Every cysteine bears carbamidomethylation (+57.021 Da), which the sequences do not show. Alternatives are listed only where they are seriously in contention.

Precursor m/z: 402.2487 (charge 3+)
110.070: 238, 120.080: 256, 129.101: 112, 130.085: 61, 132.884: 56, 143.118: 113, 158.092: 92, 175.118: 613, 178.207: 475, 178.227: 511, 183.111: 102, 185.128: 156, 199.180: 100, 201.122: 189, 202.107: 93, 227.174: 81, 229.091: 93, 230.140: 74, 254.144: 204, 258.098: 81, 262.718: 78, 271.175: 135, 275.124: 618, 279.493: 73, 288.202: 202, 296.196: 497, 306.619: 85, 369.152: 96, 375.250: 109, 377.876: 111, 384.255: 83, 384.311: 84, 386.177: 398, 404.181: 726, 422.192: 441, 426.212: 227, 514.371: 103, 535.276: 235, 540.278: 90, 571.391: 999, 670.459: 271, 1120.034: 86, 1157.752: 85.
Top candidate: HHFLVGLLLR
How sure: 99%
Alternative assignments: nothing close
Modified residues: none; Chemical formula: C58H93N17O11; Error: +0.2 ppm; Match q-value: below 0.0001; Organism: Homo sapiens; Observed mass: 1203.724 Da
Interpreted peaks:
immonium H 110.070
immonium F 120.080
y1-17 158.092
y1 175.118
int. LL-28 199.180
int. LL 227.174
y2-17 271.175
b2 275.124
y2 288.202
y3-17 384.255
b3-18 404.181
b3 422.192
y4 514.371
b4 535.276
y5 571.391
y6 670.459

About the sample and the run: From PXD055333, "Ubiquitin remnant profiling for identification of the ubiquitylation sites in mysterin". The sample was sourced from Homo sapiens. HEK293T lysates trypsin-digested; K-ε-GG ubiquitin remnant peptides enriched (PTMScan kit); EASY-nLC 1200 C18 120-min gradient; Orbitrap Fusion Lumos DDA, HCD 30%. Digestion enzyme: trypsin. Instrument used: Orbitrap Fusion Lumos. Fragmentation used: HCD.